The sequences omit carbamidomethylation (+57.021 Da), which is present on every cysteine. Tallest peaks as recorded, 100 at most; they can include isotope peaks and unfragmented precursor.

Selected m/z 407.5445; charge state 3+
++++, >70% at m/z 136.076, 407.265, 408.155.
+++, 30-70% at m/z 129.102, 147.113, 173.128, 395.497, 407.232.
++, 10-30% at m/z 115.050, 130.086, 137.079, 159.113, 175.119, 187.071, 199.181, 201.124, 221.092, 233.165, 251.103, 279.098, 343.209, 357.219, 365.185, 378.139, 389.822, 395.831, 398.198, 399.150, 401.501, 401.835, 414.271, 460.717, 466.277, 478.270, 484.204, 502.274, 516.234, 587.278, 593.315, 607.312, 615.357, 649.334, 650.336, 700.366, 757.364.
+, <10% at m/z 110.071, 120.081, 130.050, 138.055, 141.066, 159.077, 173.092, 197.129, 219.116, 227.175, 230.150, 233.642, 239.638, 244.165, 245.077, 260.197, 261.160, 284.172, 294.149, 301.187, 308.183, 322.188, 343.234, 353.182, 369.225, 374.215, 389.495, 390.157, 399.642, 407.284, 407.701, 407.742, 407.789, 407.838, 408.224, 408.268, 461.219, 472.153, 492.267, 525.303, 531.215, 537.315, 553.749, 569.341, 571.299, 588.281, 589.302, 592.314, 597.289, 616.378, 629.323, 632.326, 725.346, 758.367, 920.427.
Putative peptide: QKEDLELAM[Oxidation]K 90%
Calculated mass: 1219.6118 Da; Matched intensity: 17%; Cleavages seen: 5 of 9
Peaks accounted for: 147.113 [y1] | 294.149 [y2] | 365.185 [y3] | 478.270 [y4] | 239.638 [y4^2] | 607.312 [y5] | 129.102 [y1-18] | 130.086 [y1-17] | 230.150 [y2-64] | 301.187 [y3-64] | 414.271 [y4-64] | 589.302 [y5-18] | 120.081 [b2-18^2] | 484.204 [b4-17] | 597.289 [b5-17] | 725.346 [b6-18]

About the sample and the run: This one is from Homo sapiens. Conditions of this sample: material: PBMC-derived macrophages; treatment: untreated; time: 48 h; medium: RPMI-1640 with 5% human serum and M-CSF. The peptides come from proteins digested with trypsin. MS/MS on Orbitrap Exploris 480, fragmentation by HCD.